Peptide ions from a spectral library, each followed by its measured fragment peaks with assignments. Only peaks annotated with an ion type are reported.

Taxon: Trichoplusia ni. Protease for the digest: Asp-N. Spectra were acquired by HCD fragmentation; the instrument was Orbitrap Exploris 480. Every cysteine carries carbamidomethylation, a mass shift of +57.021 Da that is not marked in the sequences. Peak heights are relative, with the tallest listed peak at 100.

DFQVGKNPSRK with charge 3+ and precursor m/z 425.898
120.08	43 <Imm-F>
129.10	60 <y1-H2O>
147.11	6 <y1>
186.12	22 <internal GK>
235.11	100 <a2>
244.15	11 <y4^2>
263.10	13 <b2>
365.22	10 <y6^2>
385.22	10 <y7-NH3^2>
393.73	28 <y7^2>
399.24	7 <internal VGKN>
443.27	21 <y8^2>
487.30	39 <y4>
498.29	23 <y9-H2O^2>
498.78	38 <y9-NH3^2>
507.30	12 <y9^2>
584.32	9 <y5-NH3>
601.34	32 <y5>
786.46	21 <y7>
ID confidence: 99%

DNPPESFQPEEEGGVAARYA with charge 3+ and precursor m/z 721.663
120.08	46 <Imm-F>
136.08	12 <Imm-Y>
195.11	13 <internal PP>
199.11	21 <internal PE-CO>
227.10	42 <internal PE>
230.08	34 <b2>
324.16	21 <internal PPE>
356.14	36 <internal PEE>
409.22	12 <y3>
411.19	14 <internal PPES>
480.26	51 <y4>
485.19	14 <internal PEEE>
551.29	100 <y5>
558.26	13 <internal PPESF>
589.27	12 <internal PESFQ>
599.23	11 <internal PEEEGG>
624.80	31 <y12^2>
650.36	14 <y6>
679.82	10 <y13-H2O^2>
680.32	11 <y13-H2O^2+i>
686.31	62 <internal PPESFQ>
707.39	38 <y7>
764.40	85 <y8>
893.45	52 <y9>
915.39	21 <b8>
967.45	11 <y18^2>
967.95	19 <y18^2+i>
1022.49	41 <y10>
1151.53	12 <y11>
1248.58	56 <y12>
ID confidence: 99%

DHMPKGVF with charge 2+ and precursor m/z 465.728
120.08	28 <Imm-F>
166.09	23 <y1>
225.10	26 <a2>
226.15	32 <internal PK>
253.09	100 <b2>
382.24	24 <internal PKGV>
384.13	52 <b3>
408.21	24 <y7^2>
450.27	30 <y4>
547.32	25 <y5>
666.30	21 <b6>
ID confidence: 99%

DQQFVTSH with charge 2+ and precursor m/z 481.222
156.08	100 <y1>
201.12	14 <internal VT>
227.07	30 <b2-NH3>
243.11	52 <y2>
244.09	37 <b2>
344.16	67 <y3>
443.23	25 <y4>
ID confidence: 99%

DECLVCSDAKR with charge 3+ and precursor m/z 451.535
133.04	52 <Imm-C(cam)>
217.08	64 <a2>
245.08	14 <b2>
246.13	60 <internal CL-CO>
274.12	30 <internal CL>
368.67	50 <y6^2>
374.25	15 <y3>
418.21	19 <y7^2>
554.76	14 <y9^2>
576.31	48 <y5>
736.34	100 <y6>
835.42	53 <y7>
ID confidence: 99%